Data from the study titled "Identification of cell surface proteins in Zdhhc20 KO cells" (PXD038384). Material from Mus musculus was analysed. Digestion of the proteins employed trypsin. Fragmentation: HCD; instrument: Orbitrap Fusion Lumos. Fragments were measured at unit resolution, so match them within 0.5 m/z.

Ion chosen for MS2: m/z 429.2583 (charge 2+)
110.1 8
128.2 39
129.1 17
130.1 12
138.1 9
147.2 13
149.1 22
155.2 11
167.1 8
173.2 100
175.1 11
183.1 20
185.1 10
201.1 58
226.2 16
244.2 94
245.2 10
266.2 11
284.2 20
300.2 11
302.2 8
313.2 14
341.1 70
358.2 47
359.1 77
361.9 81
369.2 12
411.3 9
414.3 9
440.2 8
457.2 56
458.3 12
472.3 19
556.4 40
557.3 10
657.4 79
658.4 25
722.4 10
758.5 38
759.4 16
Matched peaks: {"147.2": "y1", "173.2": "a2", "183.1": "b2-H2O", "201.1": "b2", "226.2": "y2-H2O", "244.2": "y2", "284.2": "b3-H2O", "302.2": "b3", "358.2": "y3", "440.2": "y4-NH3", "457.2": "y4", "458.3": "y4 isotope", "556.4": "y5", "557.3": "y5 isotope", "657.4": "y6", "658.4": "y6 isotope", "758.5": "y7", "759.4": "y7 isotope"}
Ranking:
#1 VTTVVNPK (firm, 99%)
Modified residues: none
Calculated mass: 856.5018 Da
Explained intensity: 58%
Source protein: Integrin beta-1 (Itgb1, P09055)
Organism: Mus musculus
Cleavage: one end was not made by the enzyme
Order not shown by the fragments: none